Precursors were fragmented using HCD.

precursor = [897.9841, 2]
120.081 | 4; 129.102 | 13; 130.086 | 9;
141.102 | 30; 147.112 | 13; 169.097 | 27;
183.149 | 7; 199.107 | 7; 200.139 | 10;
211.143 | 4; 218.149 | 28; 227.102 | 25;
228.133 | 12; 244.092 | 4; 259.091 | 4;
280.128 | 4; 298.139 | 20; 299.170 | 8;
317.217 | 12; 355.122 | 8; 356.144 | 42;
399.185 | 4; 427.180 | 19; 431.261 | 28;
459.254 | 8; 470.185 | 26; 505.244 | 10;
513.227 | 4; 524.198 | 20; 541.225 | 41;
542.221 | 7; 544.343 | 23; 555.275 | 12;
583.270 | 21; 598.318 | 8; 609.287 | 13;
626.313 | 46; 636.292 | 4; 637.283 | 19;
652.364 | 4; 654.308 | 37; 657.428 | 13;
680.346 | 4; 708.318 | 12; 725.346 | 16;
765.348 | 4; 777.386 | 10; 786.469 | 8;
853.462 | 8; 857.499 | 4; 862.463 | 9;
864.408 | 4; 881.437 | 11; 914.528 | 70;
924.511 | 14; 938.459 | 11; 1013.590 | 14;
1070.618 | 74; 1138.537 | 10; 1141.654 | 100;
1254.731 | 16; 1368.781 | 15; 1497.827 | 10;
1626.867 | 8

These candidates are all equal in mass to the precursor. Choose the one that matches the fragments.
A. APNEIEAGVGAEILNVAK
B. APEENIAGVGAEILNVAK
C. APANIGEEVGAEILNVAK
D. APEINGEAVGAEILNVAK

B, APEENIAGVGAEILNVAK.

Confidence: 99%
Fragment ions:
1141.654: y12
1070.618: y11
914.528: y9
626.313: a6
356.144: internal-PEE
541.225: b5
654.308: b6
141.102: a2
218.149: y2
431.261: y4
169.097: b2
470.185: internal-PEEN
227.102: internal-PE
544.343: y5
583.270: internal-PEENI
298.139: b3
524.198: b5-NH3
427.180: b4
637.283: b6-NH3
725.346: b7
1254.731: y13
1368.781: y14
1013.590: y10
129.102: y1-H2O
657.428: y6
147.112: y1
708.318: b7-NH3
228.133: internal-NI
317.217: y3
881.437: b9
938.459: b10
1497.827: y15
1138.537: b12
200.139: y2-H2O
862.463: y17²⁺
130.086: y1-NH3
299.170: internal-NIA
786.469: y7
1626.867: y16
853.462: y17-H2O²⁺
199.107: internal-PE-CO
244.092: internal-EN
399.185: a4
280.128: b3-H2O
259.091: internal-EE
857.499: y8
636.292: b6-H2O
864.408: b9-NH3
513.227: a5